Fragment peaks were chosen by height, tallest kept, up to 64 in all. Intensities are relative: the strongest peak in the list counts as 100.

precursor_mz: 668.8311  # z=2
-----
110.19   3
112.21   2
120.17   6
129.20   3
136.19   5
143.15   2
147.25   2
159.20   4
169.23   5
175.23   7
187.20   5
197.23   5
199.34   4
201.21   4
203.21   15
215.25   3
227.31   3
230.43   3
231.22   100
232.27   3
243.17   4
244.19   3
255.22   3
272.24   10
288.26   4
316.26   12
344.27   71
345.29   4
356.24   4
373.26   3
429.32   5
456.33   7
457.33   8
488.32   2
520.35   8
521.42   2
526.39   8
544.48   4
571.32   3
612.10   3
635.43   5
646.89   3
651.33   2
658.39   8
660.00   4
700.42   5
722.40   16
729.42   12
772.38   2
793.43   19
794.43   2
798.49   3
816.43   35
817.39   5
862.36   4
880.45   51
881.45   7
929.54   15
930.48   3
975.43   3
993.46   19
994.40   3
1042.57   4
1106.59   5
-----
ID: (+26.02)-FGLLSASDM(+15.99)TPR [0.90]
Modifications: an acetaldehyde adduct on the N-terminus and oxidation on M9; Calculated monoisotopic mass: 1335.6493 Da; Mass error: -1.2 ppm; Intensity explained: 69%; Backbone bonds with an ion: 10 of 11; Observed mass: 1335.648 Da; Residues whose order the peaks leave open: F1-G2
Labelled peaks:
-----
110.19   3 "?"
112.21   2 "?"
120.17   6 "imm F"
129.20   3 "?"
136.19   5 "?"
143.15   2 "?"
147.25   2 "?"
159.20   4 "?"
169.23   5 "?"
175.23   7 "y1"
187.20   5 "?"
197.23   5 "?"
199.34   4 "?"
201.21   4 "?"
203.21   15 "a2"
215.25   3 "?"
227.31   3 "?"
230.43   3 "?"
231.22   100 "b2"
232.27   3 "?"
243.17   4 "?"
244.19   3 "?"
255.22   3 "y2-NH3"
272.24   10 "y2"
288.26   4 "?"
316.26   12 "a3"
344.27   71 "b3"
345.29   4 "?"
356.24   4 "y3-NH3"
373.26   3 "y3"
429.32   5 "a4"
456.33   7 "?"
457.33   8 "b4"
488.32   2 "?"
520.35   8 "y4"
521.42   2 "y4 isotope"
526.39   8 "b5-H2O"
544.48   4 "b5"
571.32   3 "?"
612.10   3 "?"
635.43   5 "y5"
646.89   3 "?"
651.33   2 "?"
658.39   8 "?"
660.00   4 "p-H2O++"
700.42   5 "?"
722.40   16 "y6"
729.42   12 "?"
772.38   2 "?"
793.43   19 "y7"
794.43   2 "y7 isotope"
798.49   3 "?"
816.43   35 "?"
817.39   5 "?"
862.36   4 "y8-H2O"
880.45   51 "y8"
881.45   7 "y8 isotope"
929.54   15 "?"
930.48   3 "?"
975.43   3 "y9-H2O"
993.46   19 "y9"
994.40   3 "y9 isotope"
1042.57   4 "?"
1106.59   5 "y10"
-----

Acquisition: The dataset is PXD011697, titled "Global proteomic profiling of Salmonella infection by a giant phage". Conditions of this sample: organism: Salmonella enterica serovar Typhimurium; material: cells; medium: M9CA medium with glucose. Enzymatic digestion was performed using trypsin. The spectra were recorded on Orbitrap Fusion Lumos. Expect fragment mass errors of up to 0.5 m/z.